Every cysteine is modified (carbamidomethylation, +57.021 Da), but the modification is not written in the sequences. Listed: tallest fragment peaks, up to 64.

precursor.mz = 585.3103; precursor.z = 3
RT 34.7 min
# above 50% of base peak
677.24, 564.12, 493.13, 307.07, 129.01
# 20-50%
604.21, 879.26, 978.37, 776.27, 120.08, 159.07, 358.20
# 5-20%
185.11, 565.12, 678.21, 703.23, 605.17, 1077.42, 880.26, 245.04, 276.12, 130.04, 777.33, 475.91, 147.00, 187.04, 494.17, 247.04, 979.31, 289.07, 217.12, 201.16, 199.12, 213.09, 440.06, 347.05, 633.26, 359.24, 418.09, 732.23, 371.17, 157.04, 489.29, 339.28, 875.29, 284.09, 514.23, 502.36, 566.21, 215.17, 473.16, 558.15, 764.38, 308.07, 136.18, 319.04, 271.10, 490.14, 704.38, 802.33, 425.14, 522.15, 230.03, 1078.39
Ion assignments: y1 147.00 | y2 307.07 | y3 493.13 | y3 2+ 247.04 | y4 564.12 | y5 677.24 | y5 2+ 339.28 | y6 776.27 | y7 875.29 | b2 276.12 | b3 2+ 187.04 | b5 633.26 | b6 764.38 | b7 879.26 | b7 2+ 440.06 | b8 978.37 | b9 1077.42 | y1-H2O 129.01 | y2-H2O 289.07 | Imm-W 159.07 | y3 M+1 494.17 | y4 M+1 565.12 | y5 M+1 678.21 | y6 M+1 777.33 | b7 M+1 880.26 | b8 M+1 979.31 | b9 M+1 1078.39
Candidates:
1) FKPFLMDVVLAWCK | 99%
Formula: C85H128N18O18S2
Monoisotopic mass: 1752.9095 Da
Precursor mass error: -0.3 ppm
Matched intensity: 63%
Backbone bonds with an ion: 11 of 13
Precursor neutral mass: 1752.909 Da
Order not fixed by the main ion series: F1-K2, F4-L5

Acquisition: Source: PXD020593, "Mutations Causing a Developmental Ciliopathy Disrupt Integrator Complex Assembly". The study's record names Drosophila melanogaster and Homo sapiens. Sample details: strain: S2. Protein cleavage by trypsin. Measurements were performed with Orbitrap Fusion as the instrument. Fragment m/z values are accurate only to about 0.5.